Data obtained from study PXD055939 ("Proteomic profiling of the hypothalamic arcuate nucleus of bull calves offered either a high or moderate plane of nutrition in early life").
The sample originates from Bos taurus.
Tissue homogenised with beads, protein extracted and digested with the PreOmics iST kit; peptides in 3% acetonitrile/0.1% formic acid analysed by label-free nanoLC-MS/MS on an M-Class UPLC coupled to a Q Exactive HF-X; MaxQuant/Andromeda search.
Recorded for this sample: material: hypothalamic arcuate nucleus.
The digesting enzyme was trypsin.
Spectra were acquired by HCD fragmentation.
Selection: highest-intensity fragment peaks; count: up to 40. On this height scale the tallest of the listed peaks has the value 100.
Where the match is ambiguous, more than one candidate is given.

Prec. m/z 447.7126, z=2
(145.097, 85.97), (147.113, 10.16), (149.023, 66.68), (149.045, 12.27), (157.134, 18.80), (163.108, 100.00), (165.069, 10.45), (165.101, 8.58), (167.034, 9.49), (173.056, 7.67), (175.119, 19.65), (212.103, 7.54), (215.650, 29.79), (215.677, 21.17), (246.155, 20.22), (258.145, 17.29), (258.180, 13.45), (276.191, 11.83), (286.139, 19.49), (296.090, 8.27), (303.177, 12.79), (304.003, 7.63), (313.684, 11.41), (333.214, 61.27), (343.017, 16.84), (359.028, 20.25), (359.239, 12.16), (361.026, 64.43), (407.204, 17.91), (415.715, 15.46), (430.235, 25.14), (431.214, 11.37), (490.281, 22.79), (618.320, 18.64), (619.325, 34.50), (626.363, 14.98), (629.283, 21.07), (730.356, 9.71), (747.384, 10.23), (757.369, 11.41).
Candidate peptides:
#1 M[Oxidation]QEMIAR | good, 90%
Mods: oxidation on M1; Formula: C35H63N11O12S2; Calculated mass: 893.4099 Da; Bonds covered: 6 of 6; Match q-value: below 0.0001; Protein match: Septin-2 (SEPTIN2, Q2NKY7); Protein's organism: Bos taurus; Residues the ladder does not order: none
Interpreted peaks:
y1 175.119
y2 246.155
y3 359.239
y4 490.281
y5 619.325
y6 747.384
y6-NH3 730.356
b2-CH4SO 212.103
prec-CH4SO++ 415.715